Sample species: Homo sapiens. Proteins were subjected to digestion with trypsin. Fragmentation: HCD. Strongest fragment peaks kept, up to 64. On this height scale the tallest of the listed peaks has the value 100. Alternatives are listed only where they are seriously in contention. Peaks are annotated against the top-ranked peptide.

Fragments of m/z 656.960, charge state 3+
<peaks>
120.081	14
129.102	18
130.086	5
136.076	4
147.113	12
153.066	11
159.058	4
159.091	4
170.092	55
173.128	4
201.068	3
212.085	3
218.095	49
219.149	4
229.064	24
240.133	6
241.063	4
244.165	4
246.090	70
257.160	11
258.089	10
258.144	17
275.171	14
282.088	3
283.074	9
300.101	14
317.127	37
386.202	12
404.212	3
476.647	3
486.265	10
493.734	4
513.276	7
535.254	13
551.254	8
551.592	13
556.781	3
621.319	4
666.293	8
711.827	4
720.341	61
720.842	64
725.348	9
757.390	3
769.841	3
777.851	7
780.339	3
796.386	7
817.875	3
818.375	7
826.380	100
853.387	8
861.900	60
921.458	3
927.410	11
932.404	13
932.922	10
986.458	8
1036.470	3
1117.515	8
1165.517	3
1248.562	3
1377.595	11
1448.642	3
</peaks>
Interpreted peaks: y1 at 147.113, y2 at 275.171, y3 at 404.212, y4 at 535.254, y5 at 666.293, y6 at 780.339, y7 at 927.410, y11++ at 720.341, y12++ at 777.851, y13++ at 826.380, y13+++ at 551.254, y14++ at 861.900, b2 at 246.090, b3 at 317.127, y1-H2O at 129.102, y1-NH3 at 130.086, y2-H2O at 257.160, y2-NH3 at 258.144, y3-H2O at 386.202, y11-NH3++ at 711.827, y13-NH3++ at 817.875, y14-NH3++ at 853.387, b2-NH3 at 229.064, b3-NH3 at 300.101, a2 at 218.095, DLRQ internal at 513.276, F immonium at 120.081, y13+++ 13C at 551.592, y11++ 13C at 720.842, y13-NH3++ 13C at 818.375
Peptide candidates:
- NMAPDLRQDFNMMEQK with an M+1 precursor (90%)
Monoisotopic mass: 1966.8699 Da | Intensity explained: 74% | Cleavages seen: 11 of 15 | Protein's organism: Homo sapiens | Precursor neutral mass: 1967.858 Da (M+1 peak) | Residues whose order the peaks leave open: N1-M2, L6-D9